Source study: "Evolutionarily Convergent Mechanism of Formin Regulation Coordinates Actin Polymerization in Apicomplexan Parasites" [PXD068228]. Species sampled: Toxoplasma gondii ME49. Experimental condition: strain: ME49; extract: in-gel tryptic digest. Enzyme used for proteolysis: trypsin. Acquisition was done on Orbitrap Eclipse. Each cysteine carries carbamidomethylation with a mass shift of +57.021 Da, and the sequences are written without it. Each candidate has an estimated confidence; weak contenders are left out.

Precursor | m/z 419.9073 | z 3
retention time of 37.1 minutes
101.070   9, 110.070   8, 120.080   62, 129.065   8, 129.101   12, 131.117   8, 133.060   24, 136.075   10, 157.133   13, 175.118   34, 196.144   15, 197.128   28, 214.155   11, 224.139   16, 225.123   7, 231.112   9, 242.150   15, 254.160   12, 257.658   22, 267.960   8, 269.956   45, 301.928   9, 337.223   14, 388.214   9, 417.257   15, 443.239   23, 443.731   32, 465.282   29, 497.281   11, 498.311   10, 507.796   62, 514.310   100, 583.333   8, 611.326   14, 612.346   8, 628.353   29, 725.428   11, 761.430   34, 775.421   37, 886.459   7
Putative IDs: {"QLLQFNPNKR": "99%"}
Mods: none
Calculated mass: 1256.6990 Da
Explained intensity: 58%
Bond coverage: 6 of 9
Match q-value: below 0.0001
Protein match: Mitogen-activated protein kinase (TGME49_233010, S8GK09)
Neutral mass: 1256.700 Da
Order not shown by the fragments: Q1-L2, L3-Q4, N8-K9
Fragment ions: y1 175.118, y3 417.257, y4 514.310, y4^2+ 257.658, y5 628.353, y6 775.421, y6^2+ 388.214, b2 242.150, y4-NH3 497.281, y5-NH3 611.326, y7-NH3 886.459, y7-NH3^2+ 443.731, b2-H2O 224.139, b2-NH3 225.123, b3-H2O 337.223, b4-H2O 465.282, b5-H2O 612.346, a1 101.070, a2 214.155, immonium F 120.080